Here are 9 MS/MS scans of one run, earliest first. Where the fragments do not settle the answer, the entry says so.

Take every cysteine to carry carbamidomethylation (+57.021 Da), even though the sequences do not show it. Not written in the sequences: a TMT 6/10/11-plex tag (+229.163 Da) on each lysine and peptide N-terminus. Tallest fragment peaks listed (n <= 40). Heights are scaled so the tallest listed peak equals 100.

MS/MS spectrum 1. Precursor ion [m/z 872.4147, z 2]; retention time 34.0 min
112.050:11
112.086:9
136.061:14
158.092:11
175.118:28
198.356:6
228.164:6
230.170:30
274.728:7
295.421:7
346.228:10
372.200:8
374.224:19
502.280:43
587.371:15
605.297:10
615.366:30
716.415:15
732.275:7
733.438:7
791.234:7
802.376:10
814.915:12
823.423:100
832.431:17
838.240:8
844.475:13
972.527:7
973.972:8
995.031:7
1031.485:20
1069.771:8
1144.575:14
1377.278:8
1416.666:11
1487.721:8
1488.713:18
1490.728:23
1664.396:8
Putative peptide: GSQITQQS[Phospho]TNQSR, medium, 70% or GSQITQQSTNQS[Phospho]R, very low, 25%
Too few site-determining ions to place the modification firmly.
Ions assigned (best match): imm(R-NH3) = 112.09 | y1-NH3+ = 158.09 | y1+ = 175.12 | cleaved tag = 230.17 | a2+ = 346.23 | y3-H2O+ = 372.20 | b2+ = 374.22 | b3+ = 502.28 | a4+ = 587.37 | y5+ = 605.30 | b4+ = 615.37 | b5+ = 716.42 | y7-H3PO4+ = 802.38 | precursor-H3PO4++ = 823.42 | b6+ = 844.48 | b7+ = 972.53 | y9-H3PO4+ = 1031.49 | y10-H3PO4+ = 1144.58

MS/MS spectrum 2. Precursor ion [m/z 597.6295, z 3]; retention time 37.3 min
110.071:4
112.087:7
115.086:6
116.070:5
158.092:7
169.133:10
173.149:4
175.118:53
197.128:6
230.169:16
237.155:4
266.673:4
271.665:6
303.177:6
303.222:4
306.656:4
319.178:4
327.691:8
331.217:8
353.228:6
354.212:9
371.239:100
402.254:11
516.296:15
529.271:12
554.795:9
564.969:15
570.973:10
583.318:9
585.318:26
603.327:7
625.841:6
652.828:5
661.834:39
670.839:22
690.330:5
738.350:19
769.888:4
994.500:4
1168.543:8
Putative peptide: TANS[Phospho]PGSGARPDPVR, fairly high, 95%
Modified residues: phosphorylation on S4; Chemical formula: C68[13C]4H121N23[15N]O27P
Ions assigned: imm(R-NH3) = 112.09 | y1-NH3+ = 158.09 | PV-CO internal = 169.13 | y1+ = 175.12 | PV internal = 197.13 | cleaved tag = 230.17 | a1+ = 303.22 | b1+ = 331.22 | y3-H2O+ = 353.23 | y3-NH3+ = 354.21 | y3+ = 371.24 | b2+ = 402.25 | b3+ = 516.30 | y11++ = 554.80 | precursor-H3PO4+++ = 564.97 | y5+ = 583.32 | b4-H3PO4+ = 585.32 | b12-H3PO4++ = 661.83 | y10-NH3+ = 994.50

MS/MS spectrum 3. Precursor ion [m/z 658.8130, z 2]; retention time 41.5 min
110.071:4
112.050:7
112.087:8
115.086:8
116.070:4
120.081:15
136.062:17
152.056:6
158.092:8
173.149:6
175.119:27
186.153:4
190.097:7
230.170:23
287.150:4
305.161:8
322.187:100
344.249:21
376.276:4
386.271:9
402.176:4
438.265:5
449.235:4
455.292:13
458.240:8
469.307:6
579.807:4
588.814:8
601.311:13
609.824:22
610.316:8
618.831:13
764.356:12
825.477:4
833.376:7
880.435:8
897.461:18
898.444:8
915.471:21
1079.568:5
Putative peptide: RS[Phospho]PTEDFR, high, 99%
Modified residues: phosphorylation on S2; Chemical formula: C50[13C]4H87N15[15N]O20P
Ions assigned: imm(R-NH3) = 112.09 | imm(F) = 120.08 | y1-NH3+ = 158.09 | y1+ = 175.12 | cleaved tag = 230.17 | y2-NH3+ = 305.16 | y2+ = 322.19 | b1+ = 386.27 | b6-H3PO4++ = 449.24 | b2-H3PO4+ = 455.29 | precursor-H3PO4++ = 609.82 | y6+ = 764.36 | y7-H3PO4+ = 833.38 | b6-H3PO4+ = 897.46

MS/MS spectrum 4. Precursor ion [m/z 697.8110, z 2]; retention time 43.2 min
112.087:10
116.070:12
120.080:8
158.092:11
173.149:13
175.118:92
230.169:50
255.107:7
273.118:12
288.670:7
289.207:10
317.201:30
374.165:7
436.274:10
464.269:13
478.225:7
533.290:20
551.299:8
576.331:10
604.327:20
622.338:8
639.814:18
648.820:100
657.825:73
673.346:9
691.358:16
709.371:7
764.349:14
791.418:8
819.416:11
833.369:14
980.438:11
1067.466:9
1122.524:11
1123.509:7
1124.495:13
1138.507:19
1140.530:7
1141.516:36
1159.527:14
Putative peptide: SFSAS[Phospho]QSTDR, medium, 75% or SFS[Phospho]ASQSTDR, very low, 15% or SFSASQS[Phospho]TDR, very low, 10%
Too few site-determining ions to place the modification firmly.
Ions assigned (best match): imm(R-NH3) = 112.09 | imm(F) = 120.08 | y1-NH3+ = 158.09 | y1+ = 175.12 | cleaved tag = 230.17 | y2-NH3+ = 273.12 | a1+ = 289.21 | b1+ = 317.20 | y3-NH3+ = 374.17 | a2+ = 436.27 | b2+ = 464.27 | y4+ = 478.23 | b3-H2O+ = 533.29 | b3+ = 551.30 | b4-H2O+ = 604.33 | b4+ = 622.34 | precursor-H3PO4++ = 648.82 | b5-H3PO4+ = 691.36 | b6-H3PO4+ = 819.42 | y8-H3PO4+ = 833.37 | y9-H3PO4+ = 980.44 | b9-H3PO4+ = 1122.52

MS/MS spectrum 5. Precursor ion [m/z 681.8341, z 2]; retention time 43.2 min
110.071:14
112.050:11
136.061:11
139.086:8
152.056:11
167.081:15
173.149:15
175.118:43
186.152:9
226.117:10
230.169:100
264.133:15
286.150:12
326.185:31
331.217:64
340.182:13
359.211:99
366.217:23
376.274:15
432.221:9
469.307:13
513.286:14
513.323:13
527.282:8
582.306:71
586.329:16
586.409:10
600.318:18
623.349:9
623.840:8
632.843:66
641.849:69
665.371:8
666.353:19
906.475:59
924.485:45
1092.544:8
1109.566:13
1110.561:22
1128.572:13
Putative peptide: EPGS[Phospho]PPSVQR, fairly high, 85% or EPGSPPS[Phospho]VQR, very low, 15%
Too few site-determining ions to place the modification firmly.
Modified residues: phosphorylation on S4; Chemical formula: C52[13C]4H93N15[15N]O21P
Ions assigned (best match): y1+ = 175.12 | cleaved tag = 230.17 | y2-NH3+ = 286.15 | a1+ = 331.22 | b1+ = 359.21 | b3+ = 513.29 | b4-H3PO4+ = 582.31 | y5+ = 586.33 | precursor-H3PO4++ = 632.84 | y6-H2O+ = 665.37 | y6-NH3+ = 666.35 | y9-H3PO4+ = 906.48

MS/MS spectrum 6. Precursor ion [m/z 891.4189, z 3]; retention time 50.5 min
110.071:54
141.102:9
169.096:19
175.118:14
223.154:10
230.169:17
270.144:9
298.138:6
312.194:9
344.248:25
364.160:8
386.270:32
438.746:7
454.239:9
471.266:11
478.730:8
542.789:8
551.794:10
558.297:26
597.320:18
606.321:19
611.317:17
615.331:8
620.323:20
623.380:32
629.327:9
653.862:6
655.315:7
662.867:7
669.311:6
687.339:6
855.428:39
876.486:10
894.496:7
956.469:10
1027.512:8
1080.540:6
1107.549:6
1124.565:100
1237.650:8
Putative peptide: RPAS[Phospho]PSS[Phospho]PEHLPATPAESPAQR, medium, 65% or RPAS[Phospho]PS[Phospho]SPEHLPATPAESPAQR, very low, 30%
Too few site-determining ions to place the modification firmly.
Ions assigned (best match): imm(H) = 110.07 | PA-CO internal = 141.10 | PA internal = 169.10 | y1+ = 175.12 | cleaved tag = 230.17 | PAT internal = 270.14 | PAE internal = 298.14 | b4-H3PO4++ = 312.19 | PEH internal = 364.16 | b1+ = 386.27 | y4-NH3+ = 454.24 | y4+ = 471.27 | y5+ = 558.30 | b4-H3PO4+ = 623.38 | b10-H3PO4++ = 669.31 | y6+ = 687.34 | y8+ = 855.43 | y9+ = 956.47 | y10+ = 1027.51 | y11+ = 1124.57 | y12+ = 1237.65

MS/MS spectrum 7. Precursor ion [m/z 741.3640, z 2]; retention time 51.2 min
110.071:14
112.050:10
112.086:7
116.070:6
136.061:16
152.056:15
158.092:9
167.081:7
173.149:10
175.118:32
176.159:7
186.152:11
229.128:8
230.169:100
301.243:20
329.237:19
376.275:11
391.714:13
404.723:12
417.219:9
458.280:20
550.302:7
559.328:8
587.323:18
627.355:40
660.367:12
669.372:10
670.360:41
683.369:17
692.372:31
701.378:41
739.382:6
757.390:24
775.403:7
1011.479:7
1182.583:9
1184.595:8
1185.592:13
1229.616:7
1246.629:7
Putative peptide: VEETS[Phospho]PLGNAR, medium, 70% or VEET[Phospho]SPLGNAR, very low, 30%
Too few site-determining ions to place the modification firmly.
Ions assigned (best match): imm(R-NH3) = 112.09 | y1-NH3+ = 158.09 | y1+ = 175.12 | y2-NH3+ = 229.13 | cleaved tag = 230.17 | a1+ = 301.24 | b1+ = 329.24 | y4+ = 417.22 | b2+ = 458.28 | a3+ = 559.33 | b3+ = 587.32 | y6+ = 627.36 | b4-H2O+ = 670.36 | precursor-H3PO4++ = 692.37 | b5-H3PO4+ = 757.39

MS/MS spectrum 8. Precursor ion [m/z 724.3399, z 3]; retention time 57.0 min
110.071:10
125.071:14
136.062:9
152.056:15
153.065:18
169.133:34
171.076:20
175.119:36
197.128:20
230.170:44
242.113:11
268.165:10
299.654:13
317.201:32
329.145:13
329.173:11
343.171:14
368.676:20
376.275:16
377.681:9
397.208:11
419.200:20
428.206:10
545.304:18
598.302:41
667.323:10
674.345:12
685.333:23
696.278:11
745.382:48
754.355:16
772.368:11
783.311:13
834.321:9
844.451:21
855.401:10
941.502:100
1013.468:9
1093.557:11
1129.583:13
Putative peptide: SPS[Phospho]DSSTASTPVAEQIER, fairly high, 90% or S[Phospho]PSDSSTASTPVAEQIER, very low, 10%
Too few site-determining ions to place the modification firmly.
Modified residues: phosphorylation on S3; Chemical formula: C83[13C]4H145N23[15N]O38P
Ions assigned (best match): PV-CO internal = 169.13 | y1+ = 175.12 | PV internal = 197.13 | cleaved tag = 230.17 | PVA internal = 268.17 | b1+ = 317.20 | AEQ internal = 329.15 | PVAE internal = 397.21 | y4+ = 545.30 | b4-H3PO4+ = 598.30 | y5+ = 674.35 | b5-H3PO4+ = 685.33 | b4+ = 696.28 | y6+ = 745.38 | b6-H3PO4+ = 772.37 | b5+ = 783.31 | y7+ = 844.45 | y8+ = 941.50 | y10+ = 1129.58

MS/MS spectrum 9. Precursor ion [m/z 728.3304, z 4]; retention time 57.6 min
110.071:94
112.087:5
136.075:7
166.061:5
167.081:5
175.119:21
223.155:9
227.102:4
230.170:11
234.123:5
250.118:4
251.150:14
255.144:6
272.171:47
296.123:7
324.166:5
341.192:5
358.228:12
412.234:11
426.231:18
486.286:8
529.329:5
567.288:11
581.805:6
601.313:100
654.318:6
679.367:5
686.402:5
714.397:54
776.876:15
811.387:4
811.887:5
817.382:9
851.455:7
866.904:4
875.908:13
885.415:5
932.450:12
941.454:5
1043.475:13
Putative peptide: QQDLHLES[Phospho]PQRQPEYSPES[Phospho]PR, high, 98%
Modified residues: phosphorylation on S8 and phosphorylation on S19; Chemical formula: C115[13C]4H187N34[15N]O46P2
Ions assigned: imm(H) = 110.07 | imm(R-NH3) = 112.09 | imm(Y) = 136.08 | y1+ = 175.12 | LH-CO internal = 223.16 | PE internal = 227.10 | cleaved tag = 230.17 | LH internal = 251.15 | y2-NH3+ = 255.14 | y2+ = 272.17 | y3-H3PO4+ = 341.19 | b1+ = 358.23 | b5++ = 426.23 | b2+ = 486.29 | y5-H3PO4+ = 567.29 | b8-H3PO4++ = 581.81 | b3+ = 601.31 | y6-H3PO4+ = 654.32 | a4+ = 686.40 | b4+ = 714.40 | y13-H3PO4++ = 776.88 | y7-H3PO4+ = 817.38 | b5+ = 851.46 | y9-H3PO4+ = 1043.48

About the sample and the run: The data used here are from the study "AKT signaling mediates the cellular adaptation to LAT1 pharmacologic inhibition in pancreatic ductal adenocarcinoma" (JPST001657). Taxonomy: Homo sapiens. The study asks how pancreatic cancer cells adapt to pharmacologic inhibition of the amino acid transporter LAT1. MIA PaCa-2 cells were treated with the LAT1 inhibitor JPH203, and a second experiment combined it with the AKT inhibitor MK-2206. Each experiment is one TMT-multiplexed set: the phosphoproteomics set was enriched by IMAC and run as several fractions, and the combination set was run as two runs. Proteins were digested with trypsin. Instrument: Q Exactive.